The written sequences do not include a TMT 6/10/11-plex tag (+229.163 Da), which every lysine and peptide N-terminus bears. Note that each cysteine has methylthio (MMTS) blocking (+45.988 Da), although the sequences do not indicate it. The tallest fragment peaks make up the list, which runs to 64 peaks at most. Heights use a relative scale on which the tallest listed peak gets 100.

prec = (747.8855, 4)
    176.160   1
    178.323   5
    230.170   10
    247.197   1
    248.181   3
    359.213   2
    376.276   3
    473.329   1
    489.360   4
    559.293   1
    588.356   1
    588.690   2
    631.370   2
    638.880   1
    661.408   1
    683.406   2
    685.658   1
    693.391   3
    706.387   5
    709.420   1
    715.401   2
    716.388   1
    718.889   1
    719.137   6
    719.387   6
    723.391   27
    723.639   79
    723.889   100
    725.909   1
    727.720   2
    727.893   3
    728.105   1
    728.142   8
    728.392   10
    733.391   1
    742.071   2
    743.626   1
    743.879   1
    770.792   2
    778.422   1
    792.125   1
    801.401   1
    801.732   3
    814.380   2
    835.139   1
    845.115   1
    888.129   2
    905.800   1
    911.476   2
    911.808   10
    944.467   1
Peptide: EAEQGS[+79.9663]GEEKEEKEGDLK (probable, 90%)
Mods: phosphorylation on S6
Calculated monoisotopic mass: 2987.5148 Da
Precursor error: -0.6 ppm
Cleavages seen: 9 of 17
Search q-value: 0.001
From protein: ATP-binding cassette sub-family F member 1 (Abcf1, Q6P542)
Organism: Mus musculus
Precursor neutral mass: 2987.513 Da
Peaks accounted for: 376.28 y1 | 489.36 y2 | 661.41 y4 | 638.88 y7^2+ | 588.36 y9^3+ | 631.37 y10^3+ | 693.39 y12^3+ | 359.21 b1 | 559.29 b3 | 723.39 prec-H3PO4^4+ | 743.63 prec-NH3^4+ | 230.17 whole tag | 588.69 y9^3+ 13C | 723.64 prec-H3PO4^4+ 13C | 723.89 prec-H3PO4^4+ 13C2 | 743.88 prec-NH3^4+ 13C

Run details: The sample was taken from Mus musculus. Conditions of this sample: strain: C57BL/6J; material: quadriceps muscle; extract: TiO2 phosphopeptide enrichment (acetyl-lysine flow-through); sex: male; mixed groups: young, aged, aged + Corylin, pooled reference. Digestion: trypsin. The mass spectrometer was Orbitrap Fusion Lumos.